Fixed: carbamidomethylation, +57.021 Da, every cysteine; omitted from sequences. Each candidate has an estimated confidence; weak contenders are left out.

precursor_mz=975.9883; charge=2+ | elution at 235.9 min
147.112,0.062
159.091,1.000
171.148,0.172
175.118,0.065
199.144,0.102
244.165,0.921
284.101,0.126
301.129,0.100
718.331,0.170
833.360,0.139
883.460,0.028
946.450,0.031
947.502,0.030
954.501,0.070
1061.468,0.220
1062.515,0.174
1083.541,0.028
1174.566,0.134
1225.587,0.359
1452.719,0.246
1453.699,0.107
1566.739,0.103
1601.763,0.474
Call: VVWNGGIYDFDAWAIPK (0.99)
PTMs: none | Chemical formula: C95H131N21O24 | Error: -2.8 ppm | Intensity explained: 67% | Cleavages seen: 8 of 16 | Organism: Pseudomonas putida | Observed mass: 1949.962 Da | Order not fixed by the main ion series: G5-I7, F10-I15
Ion assignments:
147.112,0.062 (y1)
159.091,1.000 (W immonium)
171.148,0.172 (a2)
175.118,0.065 (n/a)
199.144,0.102 (b2)
244.165,0.921 (y2)
284.101,0.126 (n/a)
301.129,0.100 (int(WN))
718.331,0.170 (n/a)
833.360,0.139 (n/a)
883.460,0.028 (n/a)
946.450,0.031 (n/a)
947.502,0.030 (y8)
954.501,0.070 (n/a)
1061.468,0.220 (n/a)
1062.515,0.174 (y9)
1083.541,0.028 (n/a)
1174.566,0.134 (n/a)
1225.587,0.359 (y10)
1452.719,0.246 (y13)
1453.699,0.107 (n/a)
1566.739,0.103 (y14)
1601.763,0.474 (n/a)

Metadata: The sample derives from Pseudomonas putida KT2440. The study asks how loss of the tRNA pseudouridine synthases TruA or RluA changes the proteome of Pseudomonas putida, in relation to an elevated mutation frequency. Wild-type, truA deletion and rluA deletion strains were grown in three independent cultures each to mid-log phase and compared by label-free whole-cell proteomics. Recorded for this sample: strain: PaW85 (KT2440 isogenic); material: whole cells; genotype: wild type; medium: M9 glucose + casamino acids; time: mid-log phase. Enzymatic digestion was performed using trypsin. Instrument: LTQ Orbitrap XL.